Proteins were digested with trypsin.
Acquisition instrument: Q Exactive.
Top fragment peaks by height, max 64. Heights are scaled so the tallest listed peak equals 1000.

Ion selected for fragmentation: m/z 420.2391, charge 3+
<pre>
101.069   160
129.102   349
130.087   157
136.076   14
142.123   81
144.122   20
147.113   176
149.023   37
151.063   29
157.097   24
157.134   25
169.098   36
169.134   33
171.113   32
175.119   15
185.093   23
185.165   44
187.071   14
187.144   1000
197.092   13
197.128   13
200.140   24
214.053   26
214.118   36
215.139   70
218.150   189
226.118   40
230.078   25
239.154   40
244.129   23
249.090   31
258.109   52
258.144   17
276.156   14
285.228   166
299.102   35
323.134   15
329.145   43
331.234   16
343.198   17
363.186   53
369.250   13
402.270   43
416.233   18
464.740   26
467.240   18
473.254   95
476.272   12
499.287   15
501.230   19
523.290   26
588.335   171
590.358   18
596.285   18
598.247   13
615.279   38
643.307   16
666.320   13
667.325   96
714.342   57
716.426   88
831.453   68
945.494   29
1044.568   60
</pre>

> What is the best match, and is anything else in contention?
TIVNDKGEAIAK
P(correct): 99%
Other candidates: -

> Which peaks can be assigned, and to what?
129.102 = y1-H2O, 130.087 = y1-NH3, 147.113 = y1, 187.071 = int. GE, 187.144 = a2, 197.128 = b2-H2O, 200.140 = y2-H2O, 214.118 = int. VN, 215.139 = b2, 218.150 = y2, 230.078 = int. ND, 244.129 = int. DK, 258.109 = int. GEA, 329.145 = int. VND, 331.234 = y3, 402.270 = y4, 416.233 = y8^2, 464.740 = b9^2, 473.254 = y9^2, 588.335 = y6, 716.426 = y7, 831.453 = y8, 945.494 = y9, 1044.568 = y10

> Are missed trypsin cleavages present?
Yes; the enzyme missed 1, after K6.

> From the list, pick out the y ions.
y1, y2, y3, y4, y6, y7, y8, y9 and y10.

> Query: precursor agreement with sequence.
The calculated m/z equals 420.2382; accordingly, the error equals +2.1 ppm.

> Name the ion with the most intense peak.
m/z 187.144: a2, the first 2 residues (TI), charge 1+, minus CO.